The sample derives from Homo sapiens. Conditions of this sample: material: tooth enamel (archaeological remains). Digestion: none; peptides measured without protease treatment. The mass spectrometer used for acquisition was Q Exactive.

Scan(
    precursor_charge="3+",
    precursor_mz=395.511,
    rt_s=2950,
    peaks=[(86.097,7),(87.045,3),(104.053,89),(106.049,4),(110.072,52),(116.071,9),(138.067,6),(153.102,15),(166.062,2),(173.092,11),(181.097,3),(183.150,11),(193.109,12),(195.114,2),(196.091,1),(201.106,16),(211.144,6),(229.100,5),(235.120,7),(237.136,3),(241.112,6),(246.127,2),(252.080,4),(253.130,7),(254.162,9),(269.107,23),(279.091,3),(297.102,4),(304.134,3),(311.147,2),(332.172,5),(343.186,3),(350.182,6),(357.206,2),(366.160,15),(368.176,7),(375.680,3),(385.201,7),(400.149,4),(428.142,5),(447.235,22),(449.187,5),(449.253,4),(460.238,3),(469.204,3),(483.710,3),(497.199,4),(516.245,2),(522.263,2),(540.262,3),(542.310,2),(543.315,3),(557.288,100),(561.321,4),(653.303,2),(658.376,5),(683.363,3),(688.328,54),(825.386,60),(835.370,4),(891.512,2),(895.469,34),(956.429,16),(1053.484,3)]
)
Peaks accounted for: y(2)+ = 173.092, y(3)+ = 304.134, y(4)+ = 460.238, y(5)+ = 557.288, y(6)+ = 688.328, y(7)+ = 825.386, y(8)+ = 956.429, y(9)+ = 1053.484, b(2)+ = 229.100, b(4)+ = 497.199, y(5)-NH3+ = 540.262, a(2)+ = 201.106, a(4)+ = 469.204, int. MH-CO = 241.112, int. PR = 254.162, int. MH = 269.107, int. PMH = 366.160, int. MPR = 385.201, int. MHM = 400.149, int. MPRM = 516.245, int. HMPR = 522.263, imm. M = 104.053, imm. H = 110.072
Top hit: MPMHMPRMPG (0.99)
Modifications: none
Formula: C49H81N15O11S4
Calculated mass: 1183.5123 Da
Bond coverage: 8 of 9
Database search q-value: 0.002
Source protein: Enamelin (ENAM, Q9NRM1)
Location: 40-49
Residues the ladder does not order: P9-G10